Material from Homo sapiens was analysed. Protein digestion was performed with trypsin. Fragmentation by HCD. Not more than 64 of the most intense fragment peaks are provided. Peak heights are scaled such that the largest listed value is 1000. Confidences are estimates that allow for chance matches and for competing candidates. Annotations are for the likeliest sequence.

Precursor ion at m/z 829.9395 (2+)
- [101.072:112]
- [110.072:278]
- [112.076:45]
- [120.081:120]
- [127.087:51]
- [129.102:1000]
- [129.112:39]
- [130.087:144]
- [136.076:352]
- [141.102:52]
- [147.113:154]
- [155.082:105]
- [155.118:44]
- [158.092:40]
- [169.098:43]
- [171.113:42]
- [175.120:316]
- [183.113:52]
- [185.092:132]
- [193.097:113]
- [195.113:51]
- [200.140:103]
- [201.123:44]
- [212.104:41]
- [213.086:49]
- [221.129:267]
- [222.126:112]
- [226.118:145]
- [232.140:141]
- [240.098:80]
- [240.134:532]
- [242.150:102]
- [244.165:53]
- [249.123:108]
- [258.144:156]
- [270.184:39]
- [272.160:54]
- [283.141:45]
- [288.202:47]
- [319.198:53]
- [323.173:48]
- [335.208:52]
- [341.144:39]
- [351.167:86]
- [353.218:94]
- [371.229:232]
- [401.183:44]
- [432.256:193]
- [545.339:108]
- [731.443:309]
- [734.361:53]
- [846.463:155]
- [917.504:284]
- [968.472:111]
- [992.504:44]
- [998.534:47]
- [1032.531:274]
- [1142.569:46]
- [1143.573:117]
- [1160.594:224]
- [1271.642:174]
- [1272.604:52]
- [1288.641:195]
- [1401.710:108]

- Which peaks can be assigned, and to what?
  175.120 → y1 +R
232.140 → y2 +G
432.256 → y4 +TV
545.339 → y5 +I
731.443 → y7 +SV
846.463 → y8 +D
917.504 → y9 +A
1032.531 → y10 +D
1160.594 → y11 +Q
1288.641 → y12 +Q
258.144 → b2 +EK
371.229 → b3 +I
158.092 → y1-NH3
1142.569 → y11-H2O
1143.573 → y11-NH3
240.134 → b2-H2O
353.218 → b3-H2O
734.361 → b14-NH3++
183.113 → internal TV-H2O
201.123 → internal TV
242.150 → internal IQ
101.072 → Q immonium
129.112 → R immonium

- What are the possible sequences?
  {"EKIQQDADSVITVGR": "99%"}

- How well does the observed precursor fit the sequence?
  Calculation gives m/z 829.9390, hence an error of +0.6 ppm.

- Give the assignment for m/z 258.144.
  The peak at m/z 258.144 is assigned to b2, which represents the first 2 residues (EK), charge 1+.

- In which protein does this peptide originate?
  Golgi resident protein GCP60 (ACBD3, Q9H3P7), residues 385 to 399.

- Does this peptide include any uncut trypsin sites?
  missed=1; after K2.